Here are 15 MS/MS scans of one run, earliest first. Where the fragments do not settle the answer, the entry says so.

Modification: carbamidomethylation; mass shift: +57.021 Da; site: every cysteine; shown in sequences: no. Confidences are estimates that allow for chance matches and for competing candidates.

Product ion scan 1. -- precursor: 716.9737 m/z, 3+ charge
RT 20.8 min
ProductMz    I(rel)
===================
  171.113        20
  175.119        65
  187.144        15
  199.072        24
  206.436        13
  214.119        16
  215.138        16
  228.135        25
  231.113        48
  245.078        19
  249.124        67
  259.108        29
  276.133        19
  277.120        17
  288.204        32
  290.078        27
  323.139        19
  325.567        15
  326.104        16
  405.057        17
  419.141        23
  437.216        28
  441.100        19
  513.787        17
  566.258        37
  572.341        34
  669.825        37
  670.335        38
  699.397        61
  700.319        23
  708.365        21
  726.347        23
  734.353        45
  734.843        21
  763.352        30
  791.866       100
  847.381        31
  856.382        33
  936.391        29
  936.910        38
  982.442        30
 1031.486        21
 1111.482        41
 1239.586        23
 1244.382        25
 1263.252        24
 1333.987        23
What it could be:
* EFCEN[Deamidated]EVKEQCKEFDR with an M+1 precursor, probability 90%
Assignments:
* 175.12 = y1
* 245.08 = internal-EN[Deamidated]
* 249.12 = a2
* 259.11 = b2-H2O
* 277.12 = b2
* 419.14 = b3-H2O
* 437.22 = y3
* 566.26 = y4
* 669.83 = y10²⁺
* 734.35 = y11²⁺
* 791.87 = y12²⁺
* 847.38 = y13-H2O²⁺
* 856.38 = y13²⁺
* 936.39 = y14²⁺
* 982.44 = y7
* 1111.48 = y8
* 1239.59 = y9

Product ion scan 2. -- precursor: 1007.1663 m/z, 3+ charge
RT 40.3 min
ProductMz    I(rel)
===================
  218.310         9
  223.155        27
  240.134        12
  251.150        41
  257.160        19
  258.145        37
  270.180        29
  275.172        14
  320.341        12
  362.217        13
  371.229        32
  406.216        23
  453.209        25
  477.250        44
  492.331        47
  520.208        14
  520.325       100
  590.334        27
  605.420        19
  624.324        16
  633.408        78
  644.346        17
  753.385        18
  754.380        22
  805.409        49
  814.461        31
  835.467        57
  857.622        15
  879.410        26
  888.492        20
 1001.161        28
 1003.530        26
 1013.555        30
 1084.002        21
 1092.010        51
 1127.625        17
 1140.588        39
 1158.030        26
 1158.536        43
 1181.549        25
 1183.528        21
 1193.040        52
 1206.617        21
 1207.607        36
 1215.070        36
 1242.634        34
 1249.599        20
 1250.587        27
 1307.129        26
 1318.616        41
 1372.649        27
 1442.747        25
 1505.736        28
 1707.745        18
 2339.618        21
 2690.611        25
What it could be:
* IGVIHISDPSEGSGYTYTHDQGIIAMQK with an M+2 precursor, probability 90%
Assignments:
* 223.16 = internal-IH-CO
* 251.15 = internal-IH
* 257.16 = y2-H2O
* 258.15 = y2-NH3
* 270.18 = b3
* 275.17 = y2
* 406.22 = y3
* 453.21 = internal-HISD
* 477.25 = y4
* 492.33 = a5
* 520.33 = b5
* 590.33 = y5
* 633.41 = b6
* 753.39 = y13²⁺
* 835.47 = b8
* 888.49 = y8
* 1003.53 = y9
* 1092.01 = y20²⁺
* 1140.59 = y10
* 1158.03 = b22²⁺
* 1158.54 = b22²⁺ isotope
* 1193.04 = y22²⁺
* 1249.60 = y23²⁺
* 1505.74 = y13

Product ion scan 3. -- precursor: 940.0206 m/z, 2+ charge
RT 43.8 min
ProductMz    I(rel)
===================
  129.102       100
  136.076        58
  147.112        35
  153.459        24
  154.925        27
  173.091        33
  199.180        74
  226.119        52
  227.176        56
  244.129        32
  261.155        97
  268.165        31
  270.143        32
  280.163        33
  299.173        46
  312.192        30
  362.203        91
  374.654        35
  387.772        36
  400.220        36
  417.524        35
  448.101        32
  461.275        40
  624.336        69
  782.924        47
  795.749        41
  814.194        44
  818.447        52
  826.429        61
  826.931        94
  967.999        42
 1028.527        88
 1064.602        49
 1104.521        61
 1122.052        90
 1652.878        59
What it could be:
* IISGDAEKDVIIYVTNK with an M+1 precursor, probability 99%
Assignments:
* 129.10 = y1-H2O
* 136.08 = imm(Y)
* 147.11 = y1
* 199.18 = a2
* 227.18 = b2
* 244.13 = y2-NH3
* 261.16 = y2
* 362.20 = y3
* 461.28 = y4
* 624.34 = y5
* 782.92 = y14²⁺
* 826.43 = y15²⁺
* 826.93 = y15²⁺ isotope
* 1028.53 = b10
* 1064.60 = y9

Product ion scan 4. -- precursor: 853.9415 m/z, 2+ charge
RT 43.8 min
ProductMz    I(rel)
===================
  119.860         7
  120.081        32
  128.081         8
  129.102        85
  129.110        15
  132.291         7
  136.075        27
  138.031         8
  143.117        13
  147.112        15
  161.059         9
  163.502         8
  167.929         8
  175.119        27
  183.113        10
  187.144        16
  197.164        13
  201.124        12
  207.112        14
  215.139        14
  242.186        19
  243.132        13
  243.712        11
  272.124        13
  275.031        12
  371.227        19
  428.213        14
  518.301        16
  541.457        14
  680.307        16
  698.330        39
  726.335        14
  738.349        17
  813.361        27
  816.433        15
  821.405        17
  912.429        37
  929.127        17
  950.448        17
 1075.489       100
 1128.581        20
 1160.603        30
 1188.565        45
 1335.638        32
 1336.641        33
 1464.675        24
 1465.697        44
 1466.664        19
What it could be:
* KLEFIYVDTGAMYR with an M+1 precursor, probability 99%
Assignments:
* 120.08 = imm(F)
* 136.08 = imm(Y)
* 175.12 = y1
* 215.14 = internal-LE-CO
* 242.19 = b2
* 243.13 = internal-LE
* 371.23 = b3
* 518.30 = b4
* 680.31 = y6-H2O
* 698.33 = y6
* 813.36 = y7
* 912.43 = y8
* 1075.49 = y9
* 1188.57 = y10
* 1335.64 = y11
* 1336.64 = y11 isotope
* 1464.68 = y12

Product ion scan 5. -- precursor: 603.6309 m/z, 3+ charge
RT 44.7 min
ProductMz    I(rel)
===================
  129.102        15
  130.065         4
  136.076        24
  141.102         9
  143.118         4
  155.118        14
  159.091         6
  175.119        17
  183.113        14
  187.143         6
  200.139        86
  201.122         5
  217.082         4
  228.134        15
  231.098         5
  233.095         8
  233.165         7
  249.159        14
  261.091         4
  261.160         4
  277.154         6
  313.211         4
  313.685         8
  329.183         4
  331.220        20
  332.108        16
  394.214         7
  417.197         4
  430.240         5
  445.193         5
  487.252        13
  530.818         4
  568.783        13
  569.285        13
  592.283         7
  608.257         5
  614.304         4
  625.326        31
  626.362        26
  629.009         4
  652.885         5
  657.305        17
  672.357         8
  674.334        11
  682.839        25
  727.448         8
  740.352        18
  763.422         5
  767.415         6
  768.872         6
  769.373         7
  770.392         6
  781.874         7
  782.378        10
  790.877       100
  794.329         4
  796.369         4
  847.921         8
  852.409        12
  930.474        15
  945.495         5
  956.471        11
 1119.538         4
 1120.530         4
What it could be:
* NITDDLYWIGGNDRR with an M+1 precursor, probability 99%
Assignments:
* 136.08 = imm(Y)
* 159.09 = imm(W)
* 175.12 = y1
* 200.14 = a2
* 217.08 = internal-TD
* 228.13 = b2
* 249.16 = internal-LY-CO
* 277.15 = internal-LY
* 313.21 = y2-H2O
* 329.18 = b3
* 331.22 = y2
* 332.11 = internal-TDD
* 394.21 = y7²⁺
* 445.19 = internal-ITDD
* 487.25 = y8²⁺
* 568.78 = y9²⁺
* 569.29 = y9²⁺ isotope
* 625.33 = y10²⁺
* 657.31 = y6-NH3
* 674.33 = y6
* 682.84 = y11²⁺
* 740.35 = y12²⁺
* 770.39 = y7-NH3
* 781.87 = y13-H2O²⁺
* 782.38 = y13-H2O²⁺ isotope
* 790.88 = y13²⁺
* 956.47 = y8-NH3
* 1119.54 = y9-NH3

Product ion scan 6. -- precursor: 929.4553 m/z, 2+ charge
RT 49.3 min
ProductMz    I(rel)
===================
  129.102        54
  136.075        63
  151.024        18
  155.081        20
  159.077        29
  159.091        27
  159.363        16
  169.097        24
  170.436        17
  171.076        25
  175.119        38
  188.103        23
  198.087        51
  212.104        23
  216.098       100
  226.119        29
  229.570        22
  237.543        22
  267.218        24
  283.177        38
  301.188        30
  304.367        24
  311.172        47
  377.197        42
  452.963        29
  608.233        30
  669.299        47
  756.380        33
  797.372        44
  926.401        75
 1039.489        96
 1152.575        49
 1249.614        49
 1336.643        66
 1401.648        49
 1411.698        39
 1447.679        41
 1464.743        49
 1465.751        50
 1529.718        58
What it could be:
* NTIQTM[Oxidation]ILEQYEAMR with an M+1 precursor, probability 95%
Assignments:
* 136.08 = imm(Y)
* 175.12 = y1
* 188.10 = a2
* 198.09 = b2-H2O
* 216.10 = b2
* 301.19 = a3
* 311.17 = b3-H2O
* 377.20 = y3
* 669.30 = y5
* 926.40 = y7
* 1039.49 = y8
* 1152.58 = y9

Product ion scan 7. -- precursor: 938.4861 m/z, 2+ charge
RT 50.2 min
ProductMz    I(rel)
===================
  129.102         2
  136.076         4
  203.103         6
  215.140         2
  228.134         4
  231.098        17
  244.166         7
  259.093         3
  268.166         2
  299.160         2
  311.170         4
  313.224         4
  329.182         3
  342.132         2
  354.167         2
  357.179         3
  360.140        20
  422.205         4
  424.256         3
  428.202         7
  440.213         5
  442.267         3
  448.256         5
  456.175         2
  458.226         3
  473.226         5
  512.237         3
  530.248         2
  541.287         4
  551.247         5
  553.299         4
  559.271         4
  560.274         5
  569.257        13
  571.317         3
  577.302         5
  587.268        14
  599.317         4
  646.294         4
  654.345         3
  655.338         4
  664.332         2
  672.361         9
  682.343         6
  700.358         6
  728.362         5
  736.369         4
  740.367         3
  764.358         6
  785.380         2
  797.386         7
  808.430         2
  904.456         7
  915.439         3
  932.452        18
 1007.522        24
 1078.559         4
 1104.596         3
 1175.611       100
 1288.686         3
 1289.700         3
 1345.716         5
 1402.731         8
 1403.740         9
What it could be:
* TEELGGIPAPLGYEGFPK with an M+1 precursor, probability 99%
Assignments:
* 129.10 = y1-H2O
* 136.08 = imm(Y)
* 203.10 = a2
* 228.13 = internal-LGG
* 231.10 = b2
* 244.17 = y2
* 259.09 = internal-EE
* 268.17 = internal-GIP
* 342.13 = b3-H2O
* 357.18 = internal-ELGG
* 360.14 = b3
* 448.26 = y4
* 473.23 = b4
* 512.24 = b5-H2O
* 530.25 = b5
* 559.27 = a6
* 560.27 = y5-NH3
* 569.26 = b6-H2O
* 577.30 = y5
* 587.27 = b6
* 599.32 = internal-PAPLGY
* 672.36 = a7
* 682.34 = b7-H2O
* 700.36 = b7
* 740.37 = y6
* 797.39 = y7
* 1007.52 = y9
* 1175.61 = y11
* 1288.69 = y12
* 1289.70 = y12 isotope
* 1345.72 = y13
* 1402.73 = y14
* 1403.74 = y14 isotope

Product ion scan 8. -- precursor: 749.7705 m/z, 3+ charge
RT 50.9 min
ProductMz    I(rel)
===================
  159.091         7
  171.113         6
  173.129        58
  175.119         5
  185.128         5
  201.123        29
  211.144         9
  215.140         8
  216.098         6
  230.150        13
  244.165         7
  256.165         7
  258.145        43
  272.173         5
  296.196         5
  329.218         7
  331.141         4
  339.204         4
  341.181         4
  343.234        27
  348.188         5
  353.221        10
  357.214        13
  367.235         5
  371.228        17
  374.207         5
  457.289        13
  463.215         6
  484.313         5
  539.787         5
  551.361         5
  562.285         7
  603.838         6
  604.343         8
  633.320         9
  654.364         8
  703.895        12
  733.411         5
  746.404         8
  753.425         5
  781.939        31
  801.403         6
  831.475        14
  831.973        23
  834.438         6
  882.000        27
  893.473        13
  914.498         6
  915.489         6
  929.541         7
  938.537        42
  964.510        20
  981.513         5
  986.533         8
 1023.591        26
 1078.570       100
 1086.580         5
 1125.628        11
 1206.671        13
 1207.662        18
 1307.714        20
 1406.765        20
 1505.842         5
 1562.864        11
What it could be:
* SLGILTVGVVTKPFTFEGKPR with an M+1 precursor, probability 99%
Assignments:
* 171.11 = internal-LG
* 173.13 = a2
* 175.12 = y1
* 201.12 = b2
* 215.14 = internal-LT
* 230.15 = a3
* 256.17 = internal-VGV
* 258.15 = b3
* 272.17 = y2
* 329.22 = internal-VTK
* 343.23 = a4
* 353.22 = b4-H2O
* 357.21 = internal-TVGV
* 371.23 = b4
* 457.29 = y4
* 484.31 = b5
* 539.79 = y9²⁺
* 603.84 = y10²⁺
* 604.34 = y10²⁺ isotope
* 654.36 = y11²⁺
* 703.90 = y12²⁺
* 733.41 = y6
* 753.43 = y13²⁺
* 781.94 = y14²⁺
* 831.48 = y15²⁺
* 831.97 = y15²⁺ isotope
* 834.44 = y7
* 882.00 = y16²⁺
* 929.54 = y17-H2O²⁺
* 938.54 = y17²⁺
* 981.51 = y8
* 1023.59 = y19²⁺
* 1078.57 = y9
* 1206.67 = y10
* 1307.71 = y11
* 1406.77 = y12
* 1505.84 = y13
* 1562.86 = y14

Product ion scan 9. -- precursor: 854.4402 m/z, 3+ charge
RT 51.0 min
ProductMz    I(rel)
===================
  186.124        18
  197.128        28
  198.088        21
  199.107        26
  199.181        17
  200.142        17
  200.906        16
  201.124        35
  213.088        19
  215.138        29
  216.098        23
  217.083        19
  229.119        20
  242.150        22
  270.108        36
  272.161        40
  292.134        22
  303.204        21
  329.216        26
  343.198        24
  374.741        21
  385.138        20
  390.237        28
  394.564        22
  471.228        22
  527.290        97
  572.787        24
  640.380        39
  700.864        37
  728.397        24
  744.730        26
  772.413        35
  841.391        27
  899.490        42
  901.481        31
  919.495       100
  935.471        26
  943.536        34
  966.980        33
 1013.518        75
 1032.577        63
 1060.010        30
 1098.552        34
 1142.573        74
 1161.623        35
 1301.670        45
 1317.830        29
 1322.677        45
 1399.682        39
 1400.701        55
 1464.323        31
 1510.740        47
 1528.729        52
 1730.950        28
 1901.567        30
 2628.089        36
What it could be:
* KSIIADGSFIEGTVENCVIHSGVK with an M+1 precursor, probability 99%
Assignments:
* 199.11 = b2-NH3
* 201.12 = internal-SI
* 229.12 = internal-VE
* 303.20 = y3
* 329.22 = b3
* 343.20 = b7²⁺
* 390.24 = y4
* 527.29 = y5
* 572.79 = b11-NH3²⁺
* 640.38 = y6
* 700.86 = b14-H2O²⁺
* 772.41 = b8
* 899.49 = y8
* 901.48 = b9-H2O
* 919.50 = b9
* 966.98 = y18²⁺
* 1013.52 = y9
* 1032.58 = b10
* 1060.01 = y20²⁺
* 1142.57 = y10
* 1161.62 = b11
* 1301.67 = b13-H2O
* 1399.68 = y13
* 1510.74 = y14-H2O
* 1528.73 = y14

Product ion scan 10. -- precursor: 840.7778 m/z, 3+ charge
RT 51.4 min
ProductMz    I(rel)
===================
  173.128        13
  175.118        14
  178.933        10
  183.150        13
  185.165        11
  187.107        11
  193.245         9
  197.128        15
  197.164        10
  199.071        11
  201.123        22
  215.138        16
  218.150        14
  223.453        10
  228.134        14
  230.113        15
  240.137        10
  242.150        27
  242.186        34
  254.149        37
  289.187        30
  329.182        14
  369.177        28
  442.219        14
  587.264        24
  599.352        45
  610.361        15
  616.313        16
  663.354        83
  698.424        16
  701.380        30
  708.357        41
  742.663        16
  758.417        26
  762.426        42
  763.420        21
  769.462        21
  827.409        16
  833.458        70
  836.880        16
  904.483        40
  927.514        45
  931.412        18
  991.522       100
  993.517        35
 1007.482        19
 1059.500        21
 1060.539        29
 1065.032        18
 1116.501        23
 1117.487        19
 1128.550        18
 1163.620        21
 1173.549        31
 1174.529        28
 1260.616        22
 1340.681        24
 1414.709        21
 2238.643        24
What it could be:
* KIPGVDMSSGSLGQGISAAVGM[Oxidation]AVAAK with an M+2 precursor, probability 90%
Assignments:
* 201.12 = y2-NH3
* 218.15 = y2
* 228.13 = internal-AVG
* 230.11 = internal-SAA
* 242.15 = internal-AAV
* 242.19 = b2
* 254.15 = internal-PGV
* 289.19 = y3
* 329.18 = internal-GISA
* 369.18 = internal-PGVD
* 599.35 = y7-CH4SO
* 610.36 = b6
* 663.35 = y7
* 698.42 = y8-CH4SO
* 762.43 = y8
* 769.46 = y9-CH4SO
* 833.46 = y9
* 904.48 = y10
* 991.52 = y11
* 1059.50 = b11
* 1414.71 = b15

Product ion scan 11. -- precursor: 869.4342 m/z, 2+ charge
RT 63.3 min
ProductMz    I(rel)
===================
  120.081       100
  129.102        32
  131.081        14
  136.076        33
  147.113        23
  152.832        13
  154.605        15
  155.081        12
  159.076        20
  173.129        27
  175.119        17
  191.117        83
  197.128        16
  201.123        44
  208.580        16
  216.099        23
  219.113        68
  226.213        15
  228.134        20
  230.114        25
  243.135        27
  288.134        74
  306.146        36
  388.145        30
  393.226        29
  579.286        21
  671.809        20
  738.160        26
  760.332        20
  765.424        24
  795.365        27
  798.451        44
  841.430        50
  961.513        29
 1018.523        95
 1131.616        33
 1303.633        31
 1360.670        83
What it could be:
* AFSAGGDIGYFYDLIK with an M+1 precursor, probability 99%
Assignments:
* 120.08 = imm(F)
* 129.10 = y1-H2O
* 131.08 = internal-SA-CO
* 136.08 = imm(Y)
* 147.11 = y1
* 159.08 = internal-SA
* 191.12 = a2
* 216.10 = internal-SAG
* 219.11 = b2
* 288.13 = b3-H2O
* 306.15 = b3
* 798.45 = y6
* 961.51 = y7
* 1018.52 = y8
* 1131.62 = y9
* 1303.63 = y11
* 1360.67 = y12

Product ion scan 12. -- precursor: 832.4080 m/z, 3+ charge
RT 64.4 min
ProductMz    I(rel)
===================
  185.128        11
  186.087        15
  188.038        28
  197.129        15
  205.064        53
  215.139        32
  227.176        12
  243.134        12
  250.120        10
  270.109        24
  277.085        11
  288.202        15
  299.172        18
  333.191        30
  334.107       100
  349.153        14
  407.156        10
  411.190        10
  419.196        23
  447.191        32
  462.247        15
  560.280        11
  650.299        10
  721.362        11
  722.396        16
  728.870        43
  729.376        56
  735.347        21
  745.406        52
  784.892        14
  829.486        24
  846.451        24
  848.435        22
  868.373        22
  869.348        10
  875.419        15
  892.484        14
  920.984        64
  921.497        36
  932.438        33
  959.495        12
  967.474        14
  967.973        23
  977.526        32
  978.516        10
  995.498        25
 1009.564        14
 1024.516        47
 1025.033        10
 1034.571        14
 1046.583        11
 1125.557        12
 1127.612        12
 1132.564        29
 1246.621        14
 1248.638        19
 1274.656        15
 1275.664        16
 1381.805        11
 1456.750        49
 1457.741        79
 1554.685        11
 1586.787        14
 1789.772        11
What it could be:
* GM[Oxidation]EILANYEPN[Deamidated]LHFISEWWK with an M+1 precursor, probability 70%
* GM[Oxidation]EILANYEPNLHFISEWWK with an M+2 precursor, probability 10%
* GM[Oxidation]EILAN[Deamidated]YEPNLHFISEWWK with an M+1 precursor, probability 10%
Either deamidation, or the instrument picked a heavier isotope.
Assignments (top candidate):
* 185.13 = internal-LA
* 186.09 = internal-AN
* 205.06 = b2
* 215.14 = internal-EI-CO
* 227.18 = internal-IL
* 243.13 = internal-EI
* 270.11 = b3-CH4SO
* 277.09 = internal-M[Oxidation]E
* 299.17 = internal-LAN
* 333.19 = y2
* 334.11 = b3
* 349.15 = internal-ANY
* 407.16 = internal-NYE
* 419.20 = a4
* 447.19 = b4
* 560.28 = b5
* 729.38 = y11²⁺
* 735.35 = y5
* 784.89 = y12-H2O²⁺
* 848.44 = y6
* 875.42 = y13²⁺
* 932.44 = y14²⁺
* 967.97 = y15²⁺
* 995.50 = y7
* 1024.52 = y16²⁺
* 1132.56 = y8
* 1457.74 = y11
* 1586.79 = y12

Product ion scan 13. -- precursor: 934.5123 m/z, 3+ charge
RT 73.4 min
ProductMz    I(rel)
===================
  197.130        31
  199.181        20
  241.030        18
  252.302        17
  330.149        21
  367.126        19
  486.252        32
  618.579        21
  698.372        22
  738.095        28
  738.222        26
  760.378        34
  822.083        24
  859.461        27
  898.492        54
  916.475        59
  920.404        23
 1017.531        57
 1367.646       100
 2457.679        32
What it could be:
* IDKEYPIPVINGIAFLTGVGQDAELK with an M+1 precursor, probability 55%
* IDKEYPIPVIN[Deamidated]GIAFLTGVGQDAELK, probability 5%
* another sequence or form, probability 40%
Either deamidation, or the instrument picked a heavier isotope.
Assignments (top candidate):
* 486.25 = b4
* 760.38 = y7
* 859.46 = b7
* 916.48 = y9
* 1017.53 = y10

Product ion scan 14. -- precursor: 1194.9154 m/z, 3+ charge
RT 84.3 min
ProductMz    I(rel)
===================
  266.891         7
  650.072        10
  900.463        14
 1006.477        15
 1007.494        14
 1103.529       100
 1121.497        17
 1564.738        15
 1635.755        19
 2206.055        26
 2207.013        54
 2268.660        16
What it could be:
* FAIENPELTM[Oxidation]TLPPFQTACGIIDIMSHSFER with an M+1 precursor, probability 50%
* FAIENP[Oxidation]ELTMTLPPFQTACGIIDIMSHSFER with an M+1 precursor, probability 5%
* another sequence or form, probability 45%
The peaks do not settle the modification site.
Assignments (top candidate):
* 1006.48 = y8
* 1103.53 = y19²⁺
* 1121.50 = y9
* 1564.74 = y13
* 1635.76 = y14
* 2206.06 = y19

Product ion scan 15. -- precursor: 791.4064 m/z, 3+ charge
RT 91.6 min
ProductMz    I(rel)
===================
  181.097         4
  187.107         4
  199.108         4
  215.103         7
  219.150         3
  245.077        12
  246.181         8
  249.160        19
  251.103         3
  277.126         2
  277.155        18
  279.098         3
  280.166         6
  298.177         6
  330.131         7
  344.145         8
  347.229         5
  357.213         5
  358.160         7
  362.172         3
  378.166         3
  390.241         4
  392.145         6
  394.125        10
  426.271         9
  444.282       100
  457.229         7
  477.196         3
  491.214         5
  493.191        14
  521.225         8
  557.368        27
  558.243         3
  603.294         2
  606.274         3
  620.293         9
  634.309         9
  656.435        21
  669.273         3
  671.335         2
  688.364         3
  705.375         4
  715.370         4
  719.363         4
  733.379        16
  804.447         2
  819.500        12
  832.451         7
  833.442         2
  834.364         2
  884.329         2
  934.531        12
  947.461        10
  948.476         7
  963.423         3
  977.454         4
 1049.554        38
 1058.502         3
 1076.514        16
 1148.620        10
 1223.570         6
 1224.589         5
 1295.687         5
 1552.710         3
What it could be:
* LYIEDVVDEFVDDYVIPTVK with an M+1 precursor, probability 99%
Assignments:
* 181.10 = internal-PT-H2O
* 187.11 = internal-DV-CO
* 199.11 = internal-PT
* 215.10 = internal-DV
* 245.08 = internal-ED
* 246.18 = y2
* 249.16 = a2
* 251.10 = internal-DY-CO
* 277.16 = b2
* 279.10 = internal-DY
* 280.17 = internal-PTV-H2O
* 298.18 = internal-PTV
* 330.13 = internal-VDD
* 344.15 = internal-EDV
* 347.23 = y3
* 358.16 = internal-IED
* 362.17 = internal-FVD
* 378.17 = internal-DYV
* 390.24 = b3
* 392.15 = internal-DEF
* 394.13 = internal-DDY
* 426.27 = y4-H2O
* 444.28 = y4
* 457.23 = internal-IEDV
* 477.20 = internal-FVDD
* 491.21 = internal-VDEF
* 493.19 = internal-VDDY
* 521.23 = internal-YIED
* 557.37 = y5
* 634.31 = b5
* 656.44 = y6
* 715.37 = b6-H2O
* 733.38 = b6
* 804.45 = a7
* 819.50 = y7
* 832.45 = b7
* 934.53 = y8
* 947.46 = b8
* 1049.55 = y9
* 1058.50 = b9-H2O
* 1076.51 = b9
* 1148.62 = y10
* 1223.57 = b10
* 1295.69 = y11
* 1552.71 = b13

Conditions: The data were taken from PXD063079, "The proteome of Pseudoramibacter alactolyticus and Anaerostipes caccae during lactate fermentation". Species in the dataset: Anaerostipes caccae and Pseudoramibacter alactolyticus. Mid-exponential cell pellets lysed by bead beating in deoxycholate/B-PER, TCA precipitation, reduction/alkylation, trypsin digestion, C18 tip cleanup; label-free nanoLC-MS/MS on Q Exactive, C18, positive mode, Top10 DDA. Sample conditions: material: cells; time: mid-exponential phase. Digestion was done with trypsin. Measured on Q Exactive (HCD).